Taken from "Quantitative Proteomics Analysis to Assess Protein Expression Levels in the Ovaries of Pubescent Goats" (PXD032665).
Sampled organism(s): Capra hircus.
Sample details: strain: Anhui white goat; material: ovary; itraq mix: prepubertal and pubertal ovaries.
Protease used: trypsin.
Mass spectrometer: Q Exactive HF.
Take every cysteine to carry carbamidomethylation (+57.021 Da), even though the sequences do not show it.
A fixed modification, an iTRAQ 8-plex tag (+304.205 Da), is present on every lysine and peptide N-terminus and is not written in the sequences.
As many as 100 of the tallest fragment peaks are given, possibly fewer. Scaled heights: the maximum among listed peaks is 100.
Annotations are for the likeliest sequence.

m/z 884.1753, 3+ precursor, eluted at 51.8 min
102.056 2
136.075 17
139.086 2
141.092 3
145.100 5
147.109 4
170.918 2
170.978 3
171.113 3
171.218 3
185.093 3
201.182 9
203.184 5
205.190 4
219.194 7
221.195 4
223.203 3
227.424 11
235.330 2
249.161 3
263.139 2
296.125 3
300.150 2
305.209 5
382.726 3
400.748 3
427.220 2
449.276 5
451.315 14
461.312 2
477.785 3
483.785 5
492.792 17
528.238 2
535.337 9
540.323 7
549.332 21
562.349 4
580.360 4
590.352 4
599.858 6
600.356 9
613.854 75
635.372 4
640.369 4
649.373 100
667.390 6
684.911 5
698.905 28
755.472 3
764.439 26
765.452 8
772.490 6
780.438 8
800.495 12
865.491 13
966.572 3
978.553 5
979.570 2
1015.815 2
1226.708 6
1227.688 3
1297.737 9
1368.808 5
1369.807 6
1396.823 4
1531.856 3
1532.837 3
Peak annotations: [(102.056, "imm(E)"), (136.075, "imm(Y)"), (171.113, "internal AV"), (185.093, "internal PS"), (263.139, "internal VY"), (305.209, "cleaved tag"), (382.726, "y4 2+"), (400.748, "b4 2+"), (427.220, "internal PSLE"), (449.276, "b5 2+"), (451.315, "y1"), (461.312, "b1"), (483.785, "b6-H2O 2+"), (492.792, "b6 2+"), (540.323, "b7-H2O 2+"), (549.332, "b7 2+"), (562.349, "y2-H2O"), (580.360, "y2"), (590.352, "b2"), (613.854, "b8 2+"), (640.369, "b9-H2O 2+"), (649.373, "b9 2+"), (667.390, "y3"), (698.905, "b10 2+"), (764.439, "y4"), (772.490, "a4"), (780.438, "b11 2+"), (800.495, "b4"), (865.491, "y5"), (966.572, "b6-H2O"), (1226.708, "b8"), (1297.737, "b9"), (1368.808, "a10"), (1369.807, "a10 isotope"), (1396.823, "b10")]
Call: REPLPSLEAVYLITPSEK 99%
Modifications: only the fixed ones
Elemental formula: C107[13C]14H200N28[15N]2O35
Monoisotopic mass: 2649.5203 Da
Error: -6.1 ppm
Bonds covered: 15 of 17
Observed mass: 2649.504 Da